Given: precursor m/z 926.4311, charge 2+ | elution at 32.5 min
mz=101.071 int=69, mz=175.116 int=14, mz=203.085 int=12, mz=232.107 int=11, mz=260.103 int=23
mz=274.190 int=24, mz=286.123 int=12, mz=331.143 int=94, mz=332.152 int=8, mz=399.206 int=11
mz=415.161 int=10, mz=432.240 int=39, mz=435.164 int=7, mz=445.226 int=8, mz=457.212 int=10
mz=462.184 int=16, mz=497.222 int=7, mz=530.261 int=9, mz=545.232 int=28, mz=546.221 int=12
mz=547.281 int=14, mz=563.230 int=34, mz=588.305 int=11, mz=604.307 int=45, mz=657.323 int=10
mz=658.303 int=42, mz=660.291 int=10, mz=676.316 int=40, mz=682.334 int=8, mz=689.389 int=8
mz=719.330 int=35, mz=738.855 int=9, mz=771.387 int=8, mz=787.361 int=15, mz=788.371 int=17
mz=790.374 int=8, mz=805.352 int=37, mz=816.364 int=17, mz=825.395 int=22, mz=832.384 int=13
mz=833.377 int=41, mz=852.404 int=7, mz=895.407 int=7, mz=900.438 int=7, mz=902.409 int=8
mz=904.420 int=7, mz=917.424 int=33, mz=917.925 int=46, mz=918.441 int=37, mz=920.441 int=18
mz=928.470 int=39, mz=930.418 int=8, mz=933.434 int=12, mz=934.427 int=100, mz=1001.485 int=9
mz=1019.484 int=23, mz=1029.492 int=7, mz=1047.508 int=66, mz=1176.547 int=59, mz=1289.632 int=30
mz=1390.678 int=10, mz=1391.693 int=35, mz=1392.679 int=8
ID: AMQMTLEITNN(+0.98)GDSAVR 99%
Calculated monoisotopic mass: 1850.8502 Da; Observed mass: 1850.848 Da; Stretches of unproven order: A1-M2, D13-A15
Fragment annotation: Q immonium at 101.071; y1 at 175.116; b2 at 203.085; y2 at 274.190; b3 at 331.143; b4 at 462.184; y5-NH3 at 530.261; y5 at 547.281; b5 at 563.230; y6 at 604.307; b6-H2O at 658.303; b6 at 676.316; y7 at 719.330; b7-H2O at 787.361; b7 at 805.352; y15++ at 825.395; y8 at 833.377; b8-H2O at 900.438; prec-H2O++ at 917.424; prec-NH3++ at 917.925; b8 at 918.441; y9 at 934.427; b9-H2O at 1001.485; b9 at 1019.484; y10-H2O at 1029.492; y10 at 1047.508; y11 at 1176.547; y12 at 1289.632; y13 at 1390.678

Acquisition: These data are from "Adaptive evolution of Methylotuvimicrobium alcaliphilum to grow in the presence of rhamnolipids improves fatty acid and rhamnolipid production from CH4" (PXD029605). The sample was prepared from Methylotuvimicrobium alcaliphilum 20Z. Sample details: material: cells; medium: Pi medium with methane. enzyme=trypsin. MS used: 6550 iFunnel Q-TOF LC/MS.